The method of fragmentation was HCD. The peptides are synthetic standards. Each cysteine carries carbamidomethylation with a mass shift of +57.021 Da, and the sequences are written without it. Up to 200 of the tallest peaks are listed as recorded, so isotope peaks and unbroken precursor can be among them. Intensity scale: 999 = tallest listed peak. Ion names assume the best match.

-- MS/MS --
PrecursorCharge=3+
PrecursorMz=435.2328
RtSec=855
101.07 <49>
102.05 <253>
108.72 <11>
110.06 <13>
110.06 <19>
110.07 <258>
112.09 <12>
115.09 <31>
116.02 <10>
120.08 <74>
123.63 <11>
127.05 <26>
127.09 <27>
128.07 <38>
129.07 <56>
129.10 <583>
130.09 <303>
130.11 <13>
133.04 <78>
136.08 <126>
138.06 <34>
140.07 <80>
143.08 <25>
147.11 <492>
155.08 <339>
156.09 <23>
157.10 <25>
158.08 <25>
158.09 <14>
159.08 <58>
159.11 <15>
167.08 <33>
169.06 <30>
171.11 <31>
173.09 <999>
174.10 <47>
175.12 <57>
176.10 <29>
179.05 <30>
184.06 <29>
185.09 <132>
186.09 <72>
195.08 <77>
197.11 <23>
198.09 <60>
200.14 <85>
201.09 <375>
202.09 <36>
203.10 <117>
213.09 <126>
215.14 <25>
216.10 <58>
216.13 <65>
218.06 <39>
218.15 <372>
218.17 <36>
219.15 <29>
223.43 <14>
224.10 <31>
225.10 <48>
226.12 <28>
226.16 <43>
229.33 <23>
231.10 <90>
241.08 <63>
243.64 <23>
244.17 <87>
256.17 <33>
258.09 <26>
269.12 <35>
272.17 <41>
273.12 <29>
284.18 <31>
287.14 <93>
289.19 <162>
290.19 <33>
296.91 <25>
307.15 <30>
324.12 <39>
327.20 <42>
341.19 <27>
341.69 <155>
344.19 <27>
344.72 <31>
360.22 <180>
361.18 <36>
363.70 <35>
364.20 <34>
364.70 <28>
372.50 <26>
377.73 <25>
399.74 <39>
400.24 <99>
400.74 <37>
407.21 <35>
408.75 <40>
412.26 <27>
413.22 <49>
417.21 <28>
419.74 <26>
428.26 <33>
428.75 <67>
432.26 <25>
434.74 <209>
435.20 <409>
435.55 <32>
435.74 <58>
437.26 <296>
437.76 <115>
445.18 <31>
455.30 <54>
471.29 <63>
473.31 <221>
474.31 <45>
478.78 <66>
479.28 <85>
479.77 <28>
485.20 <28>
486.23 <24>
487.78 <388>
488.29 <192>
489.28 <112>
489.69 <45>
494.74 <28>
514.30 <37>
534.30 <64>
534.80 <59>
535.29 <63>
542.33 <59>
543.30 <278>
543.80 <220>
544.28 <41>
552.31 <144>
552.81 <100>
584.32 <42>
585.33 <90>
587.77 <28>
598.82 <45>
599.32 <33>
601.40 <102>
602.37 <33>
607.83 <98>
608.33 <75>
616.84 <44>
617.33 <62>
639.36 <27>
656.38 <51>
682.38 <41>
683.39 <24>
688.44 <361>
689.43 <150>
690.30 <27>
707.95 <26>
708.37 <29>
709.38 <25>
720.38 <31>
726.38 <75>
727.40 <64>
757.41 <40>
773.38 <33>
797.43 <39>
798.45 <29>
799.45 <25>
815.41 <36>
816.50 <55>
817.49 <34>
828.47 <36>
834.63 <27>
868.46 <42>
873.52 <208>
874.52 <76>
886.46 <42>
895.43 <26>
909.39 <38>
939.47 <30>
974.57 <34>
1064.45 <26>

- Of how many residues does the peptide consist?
  13 residues long.

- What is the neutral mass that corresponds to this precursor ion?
  Subtract 1.00728 from the m/z and multiply the result by 3: 1302.677 Da.

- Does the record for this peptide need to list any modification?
  No, none to report.

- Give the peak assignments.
  * 101.07 = imm Q
* 102.05 = imm E
* 115.09 = AA-CO internal
* 129.10 = y1-H2O
* 130.09 = y1-NH3
* 130.11 = y1-H2O iso1
* 143.08 = AA internal
* 147.11 = y1
* 158.09 = GQ-CO internal
* 159.08 = TG internal
* 173.09 = a2
* 174.10 = a2 iso1
* 186.09 = GQ internal
* 198.09 = QS-H2O internal
* 200.14 = y2-H2O
* 201.09 = b2
* 202.09 = b2 iso1
* 203.10 = ET-CO internal
* 213.09 = ET-H2O internal
* 216.10 = QS internal
* 216.13 = SK internal
* 218.15 = y2
* 219.15 = y2 iso1
* 231.10 = ET internal
* 256.17 = LAA internal
* 269.12 = TGQ-H2O internal
* 273.12 = GQS internal
* 287.14 = TGQ internal
* 289.19 = y3
* 327.20 = LAAA internal
* 344.72 = y7 2+
* 360.22 = y4
* 399.74 = y8-H2O 2+
* 408.75 = y8 2+
* 428.26 = y9-H2O 2+
* 428.75 = y9-NH3 2+
* 437.26 = y9 2+
* 437.76 = y9 2+ iso1
* 473.31 = y5
* 474.31 = y5 iso1
* 478.78 = y10-H2O 2+
* 479.28 = y10-NH3 2+
* 479.77 = y10-NH3 2+ iso1
* 487.78 = y10 2+
* 488.29 = y10 2+ iso1
* 543.30 = y11-H2O 2+
* 543.80 = y11-H2O 2+ iso1
* 552.31 = y11 2+
* 552.81 = y11 2+ iso1
* 601.40 = y6
* 607.83 = y12-H2O 2+
* 608.33 = y12-H2O 2+ iso1
* 616.84 = y12 2+
* 617.33 = y12 2+ iso1
* 688.44 = y7
* 689.43 = y7 iso1
* 816.50 = y8
* 873.52 = y9
* 874.52 = y9 iso1
* 974.57 = y10

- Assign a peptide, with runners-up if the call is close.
  AEETGQSKLAAAK
Confidence: 99%

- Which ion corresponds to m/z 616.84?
  The peak at m/z 616.84 belongs to y12 2+, i.e. the last 12 residues (EETGQSKLAAAK), charge 2+.